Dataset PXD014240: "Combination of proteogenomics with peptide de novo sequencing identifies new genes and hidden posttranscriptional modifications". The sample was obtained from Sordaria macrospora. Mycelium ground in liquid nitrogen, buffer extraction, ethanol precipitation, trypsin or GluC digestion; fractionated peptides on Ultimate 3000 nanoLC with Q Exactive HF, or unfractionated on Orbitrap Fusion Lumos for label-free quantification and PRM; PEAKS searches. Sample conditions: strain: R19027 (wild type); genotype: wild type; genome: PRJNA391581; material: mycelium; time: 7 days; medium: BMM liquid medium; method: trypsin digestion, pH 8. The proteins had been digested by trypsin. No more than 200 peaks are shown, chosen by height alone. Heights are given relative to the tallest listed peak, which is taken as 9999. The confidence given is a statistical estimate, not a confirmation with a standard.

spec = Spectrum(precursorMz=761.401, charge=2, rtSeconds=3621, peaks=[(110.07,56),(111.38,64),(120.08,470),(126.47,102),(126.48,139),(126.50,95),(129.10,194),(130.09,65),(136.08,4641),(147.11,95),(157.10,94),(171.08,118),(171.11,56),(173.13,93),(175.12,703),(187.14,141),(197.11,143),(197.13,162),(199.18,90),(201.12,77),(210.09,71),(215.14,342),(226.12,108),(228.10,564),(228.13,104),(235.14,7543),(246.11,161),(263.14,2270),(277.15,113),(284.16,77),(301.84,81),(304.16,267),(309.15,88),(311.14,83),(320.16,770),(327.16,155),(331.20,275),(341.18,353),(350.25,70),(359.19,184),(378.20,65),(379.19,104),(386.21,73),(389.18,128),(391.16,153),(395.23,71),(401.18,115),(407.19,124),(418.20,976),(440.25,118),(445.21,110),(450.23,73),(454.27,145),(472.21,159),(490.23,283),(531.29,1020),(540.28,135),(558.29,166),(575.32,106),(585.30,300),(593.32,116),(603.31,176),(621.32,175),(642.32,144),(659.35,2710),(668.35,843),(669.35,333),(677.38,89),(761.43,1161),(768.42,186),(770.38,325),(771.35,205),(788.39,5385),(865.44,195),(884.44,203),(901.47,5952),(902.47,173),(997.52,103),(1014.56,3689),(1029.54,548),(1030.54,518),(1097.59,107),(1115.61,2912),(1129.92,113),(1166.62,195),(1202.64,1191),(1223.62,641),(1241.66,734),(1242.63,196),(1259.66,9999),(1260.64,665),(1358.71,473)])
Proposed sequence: YVGSTLLEQLNER [99%]
Calculated mass: 1520.7835 Da
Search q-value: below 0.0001
Source protein: K Homology domain-containing protein (SMACR_04885, A0A8S8ZYY1)
Taxon: Sordaria macrospora
Observed mass: 1520.787 Da
Order not fixed by the main ion series: Y1-V2
Ions assigned: y1 175.12, y2 304.16, y3 418.20, y4 531.29, y5 659.35, y6 788.39, y7 901.47, y8 1014.56, y9 1115.61, y10 1202.64, y11 1259.66, b2 263.14, b3 320.16, b4 407.19, b6 621.32, y3-NH3 401.18, y5-NH3 642.32, y6-H2O 770.38, y7-NH3 884.44, y8-NH3 997.52, y9-H2O 1097.59, y11-NH3 1242.63, b4-H2O 389.18, b5-H2O 490.23, b6-H2O 603.31, a2 235.14, int. VG-CO 129.10, int. VG 157.10, int. TL-CO 187.14, int. TL-H2O 197.13, int. TL 215.14, int. GST-H2O 228.10, int. LN 228.13, int. GST 246.11, int. GSTL 359.19, imm(Y) 136.08